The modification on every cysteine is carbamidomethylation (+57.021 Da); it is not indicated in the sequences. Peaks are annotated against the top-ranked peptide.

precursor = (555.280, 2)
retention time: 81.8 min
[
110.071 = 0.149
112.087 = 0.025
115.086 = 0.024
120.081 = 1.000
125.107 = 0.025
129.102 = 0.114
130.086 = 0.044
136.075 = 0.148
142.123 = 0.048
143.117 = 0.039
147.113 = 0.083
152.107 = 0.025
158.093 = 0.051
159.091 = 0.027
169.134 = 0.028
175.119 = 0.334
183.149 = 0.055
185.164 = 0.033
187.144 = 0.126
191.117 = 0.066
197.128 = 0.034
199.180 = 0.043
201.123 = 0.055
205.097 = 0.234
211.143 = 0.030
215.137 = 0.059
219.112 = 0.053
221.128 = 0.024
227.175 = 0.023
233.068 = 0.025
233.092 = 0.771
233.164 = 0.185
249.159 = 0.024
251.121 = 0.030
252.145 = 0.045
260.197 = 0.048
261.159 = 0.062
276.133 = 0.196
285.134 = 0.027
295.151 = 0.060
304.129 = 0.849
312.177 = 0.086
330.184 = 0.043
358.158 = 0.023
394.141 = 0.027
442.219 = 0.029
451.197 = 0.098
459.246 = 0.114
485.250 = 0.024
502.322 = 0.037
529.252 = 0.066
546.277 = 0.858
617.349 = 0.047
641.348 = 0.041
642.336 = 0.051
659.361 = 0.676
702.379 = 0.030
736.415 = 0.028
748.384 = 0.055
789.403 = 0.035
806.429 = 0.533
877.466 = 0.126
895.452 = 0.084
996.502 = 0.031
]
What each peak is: 175.119 [y1+]; 312.177 [y2+]; 459.246 [y3+]; 546.277 [y4+]; 659.361 [y5+]; 330.184 [y5++]; 806.429 [y6+]; 877.466 [y7+]; 233.092 [b2+]; 304.129 [b3+]; 451.197 [b4+]; 158.093 [y1-NH3+]; 295.151 [y2-NH3+]; 442.219 [y3-NH3+]; 529.252 [y4-NH3+]; 641.348 [y5-H2O+]; 642.336 [y5-NH3+]; 789.403 [y6-NH3+]; 205.097 [a2+]; 276.133 [a3+]; 191.117 [int FA-CO]; 201.123 [int IS]; 219.112 [int FA]; 233.164 [int FI-CO]; 261.159 [int FI]; 285.134 [int FH]; 485.250 [int ISFH]; 110.071 [Imm-H]; 112.087 [Imm-R-NH3]; 120.081 [Imm-F]
Matches: {"[Formyl]-GFAFISFHR": "90%"}
Modified residues: formylation on the N-terminus; Formula: C54H72N14O12; Share of listed intensity explained: 82%; Source protein: Eukaryotic translation initiation factor 3 subunit G (EIF3G, O75821); Position in protein: 281-289; Taxon: Homo sapiens

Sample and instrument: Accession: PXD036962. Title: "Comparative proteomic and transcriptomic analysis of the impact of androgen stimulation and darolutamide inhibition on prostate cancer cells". In terms of species, the sample is from Homo sapiens. Sample details: strain: VCaP; material: prostate cancer cell line. Proteins were subjected to digestion with trypsin. Which instrument and fragmentation? Q Exactive Plus and HCD.